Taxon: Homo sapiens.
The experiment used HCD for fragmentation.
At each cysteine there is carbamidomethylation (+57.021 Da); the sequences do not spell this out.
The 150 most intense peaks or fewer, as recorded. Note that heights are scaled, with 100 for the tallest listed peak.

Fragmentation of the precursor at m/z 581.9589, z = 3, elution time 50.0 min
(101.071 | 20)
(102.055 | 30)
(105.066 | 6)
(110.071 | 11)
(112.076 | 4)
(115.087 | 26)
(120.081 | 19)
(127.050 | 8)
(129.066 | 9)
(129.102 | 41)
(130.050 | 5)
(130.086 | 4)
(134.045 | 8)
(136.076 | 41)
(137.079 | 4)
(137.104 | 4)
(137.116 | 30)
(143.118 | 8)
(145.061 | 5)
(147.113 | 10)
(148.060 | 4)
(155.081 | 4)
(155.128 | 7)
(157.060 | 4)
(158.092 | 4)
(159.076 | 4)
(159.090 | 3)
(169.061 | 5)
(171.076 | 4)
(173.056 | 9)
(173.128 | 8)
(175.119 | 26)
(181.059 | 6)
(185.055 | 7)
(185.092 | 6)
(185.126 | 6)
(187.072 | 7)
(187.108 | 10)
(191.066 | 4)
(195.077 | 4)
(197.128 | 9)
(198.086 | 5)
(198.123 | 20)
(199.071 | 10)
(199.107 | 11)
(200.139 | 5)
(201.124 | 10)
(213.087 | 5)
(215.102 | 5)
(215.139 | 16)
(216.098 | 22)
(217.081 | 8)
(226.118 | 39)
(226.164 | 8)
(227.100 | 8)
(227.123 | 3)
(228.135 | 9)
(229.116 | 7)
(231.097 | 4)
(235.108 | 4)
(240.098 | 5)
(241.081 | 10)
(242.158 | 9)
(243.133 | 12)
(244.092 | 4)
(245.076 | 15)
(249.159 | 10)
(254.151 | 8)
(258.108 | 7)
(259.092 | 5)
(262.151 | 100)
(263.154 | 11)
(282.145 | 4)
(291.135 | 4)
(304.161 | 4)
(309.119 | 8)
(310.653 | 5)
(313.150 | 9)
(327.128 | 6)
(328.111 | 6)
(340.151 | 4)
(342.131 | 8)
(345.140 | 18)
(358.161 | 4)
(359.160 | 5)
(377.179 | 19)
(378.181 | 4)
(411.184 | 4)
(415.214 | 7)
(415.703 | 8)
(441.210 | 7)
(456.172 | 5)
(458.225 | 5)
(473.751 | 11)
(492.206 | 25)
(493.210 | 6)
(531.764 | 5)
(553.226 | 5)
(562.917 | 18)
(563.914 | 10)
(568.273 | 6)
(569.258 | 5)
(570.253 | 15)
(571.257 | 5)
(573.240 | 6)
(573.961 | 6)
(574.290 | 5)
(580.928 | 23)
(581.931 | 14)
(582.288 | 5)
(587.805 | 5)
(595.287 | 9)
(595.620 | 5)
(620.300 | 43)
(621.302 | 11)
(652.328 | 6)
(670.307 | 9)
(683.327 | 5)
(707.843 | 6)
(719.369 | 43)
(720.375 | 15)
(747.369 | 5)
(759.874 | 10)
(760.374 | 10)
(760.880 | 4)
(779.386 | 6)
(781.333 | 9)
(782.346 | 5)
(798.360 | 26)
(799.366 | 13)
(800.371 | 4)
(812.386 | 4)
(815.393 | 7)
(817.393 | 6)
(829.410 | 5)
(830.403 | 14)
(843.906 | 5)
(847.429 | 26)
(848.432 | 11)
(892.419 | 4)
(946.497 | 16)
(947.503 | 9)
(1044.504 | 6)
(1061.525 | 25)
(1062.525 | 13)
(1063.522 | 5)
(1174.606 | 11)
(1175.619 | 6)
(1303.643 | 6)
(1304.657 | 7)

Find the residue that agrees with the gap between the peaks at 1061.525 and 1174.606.
Peak-to-peak difference 113.081; matches leucine or isoleucine (L/I), residue mass 113.084.

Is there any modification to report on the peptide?
None.

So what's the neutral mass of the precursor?
Result 1742.855 Da; calc: (m/z − 1.00728) × 3.

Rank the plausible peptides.
PQSQELDVQVKDDSR
P(correct): 0.99

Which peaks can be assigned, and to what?
101.071 [imm Q], 102.055 [imm E], 158.092 [y1-NH3], 175.119 [y1], 187.108 [DV-CO internal], 198.086 [QS-H2O internal], 198.123 [a2], 200.139 [VQ-CO internal], 201.124 [LD-CO internal], 215.102 [DV internal], 215.139 [EL-CO internal], 216.098 [QS internal], 226.118 [b2], 227.123 [b2 iso1], 228.135 [VQ internal], 229.116 [LD internal], 240.098 [QE-H2O internal], 243.133 [EL internal], 258.108 [QE internal], 262.151 [y2], 263.154 [y2 iso1], 310.653 [y5²⁺], 313.150 [b3], 327.128 [SQE-H2O internal], 340.151 [ELD-H2O internal], 345.140 [SQE internal], 358.161 [ELD internal], 377.179 [y3], 378.181 [y3 iso1], 415.214 [y7-H2O²⁺], 415.703 [y7-NH3²⁺], 441.210 [b4], 458.225 [SQEL internal], 473.751 [y8²⁺], 492.206 [y4], 493.210 [y4 iso1], 553.226 [b5-NH3], 570.253 [b5], 571.257 [b5 iso1], 587.805 [y10²⁺], 620.300 [y5], 621.302 [y5 iso1], 652.328 [y11²⁺], 707.843 [y12-NH3²⁺], 719.369 [y6], 720.375 [y6 iso1], 759.874 [y13²⁺], 760.374 [y13²⁺ iso1], 760.880 [y13²⁺ iso2], 781.333 [b7-NH3], 798.360 [b7], 799.366 [b7 iso1], 800.371 [b7 iso2], 815.393 [y14-NH3²⁺], 829.410 [y7-H2O], 830.403 [y7-NH3], 847.429 [y7], 848.432 [y7 iso1], 946.497 [y8], 947.503 [y8 iso1], 1044.504 [y9-NH3], 1061.525 [y9], 1062.525 [y9 iso1], 1063.522 [y9 iso2], 1174.606 [y10], 1175.619 [y10 iso1], 1303.643 [y11], 1304.657 [y11 iso1]

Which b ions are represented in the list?
b2, b3, b4, b5 and b7.

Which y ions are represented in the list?
y1, y2, y3, y4, y5, y6, y7, y8, y9, y10, y11 and y13.